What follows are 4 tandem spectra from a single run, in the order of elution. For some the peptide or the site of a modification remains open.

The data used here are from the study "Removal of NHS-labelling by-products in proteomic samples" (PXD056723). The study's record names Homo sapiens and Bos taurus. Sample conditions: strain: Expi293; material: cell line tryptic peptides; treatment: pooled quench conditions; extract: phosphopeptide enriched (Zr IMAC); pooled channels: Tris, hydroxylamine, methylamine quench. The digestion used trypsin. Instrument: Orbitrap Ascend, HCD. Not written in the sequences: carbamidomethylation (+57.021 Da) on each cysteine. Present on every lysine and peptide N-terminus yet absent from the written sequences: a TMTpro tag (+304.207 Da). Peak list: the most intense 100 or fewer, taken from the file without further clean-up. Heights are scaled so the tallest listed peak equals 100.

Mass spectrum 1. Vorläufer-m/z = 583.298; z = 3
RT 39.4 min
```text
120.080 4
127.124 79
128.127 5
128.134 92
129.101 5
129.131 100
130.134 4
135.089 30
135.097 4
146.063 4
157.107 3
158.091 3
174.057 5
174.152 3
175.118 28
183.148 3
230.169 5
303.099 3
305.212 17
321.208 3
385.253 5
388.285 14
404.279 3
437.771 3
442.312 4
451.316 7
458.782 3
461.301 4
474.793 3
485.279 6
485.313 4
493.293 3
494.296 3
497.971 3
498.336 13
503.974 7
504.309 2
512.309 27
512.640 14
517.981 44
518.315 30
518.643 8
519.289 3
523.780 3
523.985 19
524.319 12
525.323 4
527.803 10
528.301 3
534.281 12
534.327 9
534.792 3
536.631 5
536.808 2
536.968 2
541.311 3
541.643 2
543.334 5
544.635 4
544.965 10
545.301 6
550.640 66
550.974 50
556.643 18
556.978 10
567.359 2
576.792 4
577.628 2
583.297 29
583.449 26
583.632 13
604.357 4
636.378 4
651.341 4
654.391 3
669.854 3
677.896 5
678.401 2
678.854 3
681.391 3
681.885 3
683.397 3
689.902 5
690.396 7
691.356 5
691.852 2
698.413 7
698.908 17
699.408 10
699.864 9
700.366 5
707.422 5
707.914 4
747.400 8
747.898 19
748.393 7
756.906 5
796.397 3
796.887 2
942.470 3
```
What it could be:
1) VAERRS(+79.97)S(+79.97)PLLR (very strong)
Modified residues: phosphorylation on S6 and phosphorylation on S7
Intensity explained: 47%
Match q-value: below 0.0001
Peak labels:
ion	m/z
reporter	127.124
reporter	128.127
reporter	128.134
reporter	129.131
reporter	130.134
y1-H2O	157.107
y1-NH3	158.091
y1	175.118
whole tag	305.212
b1	404.279
b5^2+	458.782
b6-H3PO4^2+	493.293
y4	498.336
y8-H3PO4^2+	523.780
parent-H3PO4^3+	550.640
parent-H3PO4^3+ isotope	550.974
y5-H3PO4	567.359
b7-H3PO4^2+	576.792
parent-NH3^3+	577.628
parent^3+	583.297
parent^3+ isotope	583.632
b3	604.357

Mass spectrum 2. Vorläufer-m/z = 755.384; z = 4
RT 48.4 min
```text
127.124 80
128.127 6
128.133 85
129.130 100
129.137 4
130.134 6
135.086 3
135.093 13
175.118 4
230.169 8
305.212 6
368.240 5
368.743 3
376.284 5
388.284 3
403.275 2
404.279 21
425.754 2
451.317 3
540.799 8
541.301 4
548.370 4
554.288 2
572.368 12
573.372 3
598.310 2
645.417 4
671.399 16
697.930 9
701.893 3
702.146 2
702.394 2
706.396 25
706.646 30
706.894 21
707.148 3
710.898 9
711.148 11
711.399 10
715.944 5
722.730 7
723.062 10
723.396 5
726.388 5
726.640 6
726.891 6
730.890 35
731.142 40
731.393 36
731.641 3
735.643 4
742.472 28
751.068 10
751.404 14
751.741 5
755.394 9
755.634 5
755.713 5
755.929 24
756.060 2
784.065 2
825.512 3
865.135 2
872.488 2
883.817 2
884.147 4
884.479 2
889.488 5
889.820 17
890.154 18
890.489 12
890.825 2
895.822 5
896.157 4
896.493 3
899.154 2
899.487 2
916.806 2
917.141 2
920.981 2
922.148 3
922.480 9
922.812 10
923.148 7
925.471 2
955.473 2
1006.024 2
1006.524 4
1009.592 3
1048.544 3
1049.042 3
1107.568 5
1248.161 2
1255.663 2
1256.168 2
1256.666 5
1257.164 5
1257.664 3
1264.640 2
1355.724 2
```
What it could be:
1) VVS(+79.97)PTKEQVS(+79.97)DTEDKQR (strong)
2) VVSPT(+79.97)KEQVS(+79.97)DTEDKQR (very weak)
Modified residues: phosphorylation on S3 and phosphorylation on S10
Intensity explained: 54%
Peak labels, assuming the first:
ion	m/z
reporter	127.124
reporter	128.127
reporter	128.133
reporter	129.130
reporter	129.137
reporter	130.134
y1	175.118
whole tag	305.212
y3^2+	368.240
y3^2+ isotope	368.743
a1	376.284
b1	404.279
y4^2+	425.754
y6^2+	540.799
y6^2+ isotope	541.301
b3-H3PO4	572.368
b3-H3PO4 isotope	573.372
y7^2+	598.310
b7-H2O^2+	706.396
b7-H2O^2+ isotope	706.894
parent-H3PO4^4+	730.890
parent-H3PO4^4+ isotope	731.142
parent-H3PO4^4+ 2nd isotope	731.393
parent-H3PO4^4+ 3rd isotope	731.641
b11-H3PO4^2+	920.981
y8-H3PO4	1264.640

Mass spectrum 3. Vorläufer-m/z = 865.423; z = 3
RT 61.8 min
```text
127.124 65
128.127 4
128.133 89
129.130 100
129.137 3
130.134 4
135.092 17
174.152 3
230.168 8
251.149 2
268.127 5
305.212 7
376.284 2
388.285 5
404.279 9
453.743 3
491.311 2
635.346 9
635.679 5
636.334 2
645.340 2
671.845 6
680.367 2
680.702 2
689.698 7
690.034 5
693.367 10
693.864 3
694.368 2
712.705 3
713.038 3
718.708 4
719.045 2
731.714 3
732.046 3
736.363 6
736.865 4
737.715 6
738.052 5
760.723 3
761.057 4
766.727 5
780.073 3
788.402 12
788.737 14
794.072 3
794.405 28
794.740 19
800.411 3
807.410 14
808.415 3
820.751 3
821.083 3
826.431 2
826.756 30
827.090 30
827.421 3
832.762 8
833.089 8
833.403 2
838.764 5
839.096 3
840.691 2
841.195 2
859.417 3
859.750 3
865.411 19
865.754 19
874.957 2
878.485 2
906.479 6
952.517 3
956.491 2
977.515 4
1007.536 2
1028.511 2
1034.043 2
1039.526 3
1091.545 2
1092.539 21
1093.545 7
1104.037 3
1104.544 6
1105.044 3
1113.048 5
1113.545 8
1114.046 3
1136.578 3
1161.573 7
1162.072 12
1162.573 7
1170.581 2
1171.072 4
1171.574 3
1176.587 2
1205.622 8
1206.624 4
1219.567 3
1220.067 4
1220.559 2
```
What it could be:
1) VSSDNVADLHEKYSGST(+79.97)P (weak)
2) VSSDNVADLHEKYSGS(+79.97)TP (weak)
3) VSSDNVADLHEKYS(+79.97)GSTP (very weak)
4) VSSDNVADLHEKY(+79.97)SGSTP (very weak)
Peak labels, assuming the first:
ion	m/z
reporter	127.124
reporter	128.127
reporter	128.133
reporter	129.130
reporter	129.137
reporter	130.134
whole tag	305.212
a1	376.284
b1	404.279
b2	491.311
b10^2+	671.845
b4	693.367
b4 isotope	694.368
b11^2+	736.363
b11^2+ isotope	736.865
b5	807.410
b5 isotope	808.415
parent-H3PO4^3+	832.762
parent-H3PO4^3+ isotope	833.089
parent-H2O^3+	859.417
parent-H2O^3+ isotope	859.750
a6	878.485
b6	906.479
b12^2+	952.517
b7	977.515
b13^2+	1034.043
b8	1092.539
b8 isotope	1093.545
b9	1205.622
b9 isotope	1206.624

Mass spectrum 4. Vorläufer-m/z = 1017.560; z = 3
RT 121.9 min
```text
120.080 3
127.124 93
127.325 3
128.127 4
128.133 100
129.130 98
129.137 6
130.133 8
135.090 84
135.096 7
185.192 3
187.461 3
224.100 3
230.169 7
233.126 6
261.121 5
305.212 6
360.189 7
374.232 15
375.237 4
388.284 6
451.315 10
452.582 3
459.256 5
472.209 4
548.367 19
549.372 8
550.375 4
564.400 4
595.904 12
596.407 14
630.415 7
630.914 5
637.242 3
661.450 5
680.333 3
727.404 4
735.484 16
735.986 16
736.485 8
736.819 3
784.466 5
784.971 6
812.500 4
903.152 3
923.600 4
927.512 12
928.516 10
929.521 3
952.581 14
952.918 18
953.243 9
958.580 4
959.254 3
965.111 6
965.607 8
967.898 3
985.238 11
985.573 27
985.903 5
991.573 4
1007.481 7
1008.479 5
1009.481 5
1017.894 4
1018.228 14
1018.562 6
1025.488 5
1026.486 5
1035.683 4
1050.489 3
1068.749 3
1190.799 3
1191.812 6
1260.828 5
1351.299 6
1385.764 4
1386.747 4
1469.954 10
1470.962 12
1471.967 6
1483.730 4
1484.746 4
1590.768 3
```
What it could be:
1) S(+79.97)PQQTVPYVVPLS(+79.97)PKLPK (very strong)
Modified residues: phosphorylation on S1 and phosphorylation on S13
Intensity explained: 61%
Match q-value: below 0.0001
Peak labels:
ion	m/z
reporter	127.124
reporter	128.127
reporter	128.133
reporter	129.130
reporter	129.137
reporter	130.133
whole tag	305.212
internal VPY	360.189
y1	451.315
internal VPYV	459.256
b1	472.209
y2	548.367
y2 isotope	549.372
y2 2nd isotope	550.375
y5^2+	595.904
y5^2+ isotope	596.407
y6-H3PO4^2+	630.415
y6-H3PO4^2+ isotope	630.914
y3	661.450
b4-H3PO4	727.404
y8-H3PO4^2+	735.484
y8-H3PO4^2+ isotope	735.986
y8-H3PO4^2+ 2nd isotope	736.485
y8^2+	784.466
y8^2+ isotope	784.971
b6-H3PO4	927.512
b6-H3PO4 isotope	928.516
b6-H3PO4 2nd isotope	929.521
b6-H2O	1007.481
b6-H2O isotope	1008.479
b6-H2O 2nd isotope	1009.481
b6	1025.488
b6 isotope	1026.486
y5	1190.799
b10-H3PO4	1385.764
y8-H3PO4	1469.954
y8-H3PO4 isotope	1470.962
y8-H3PO4 2nd isotope	1471.967
b10	1483.730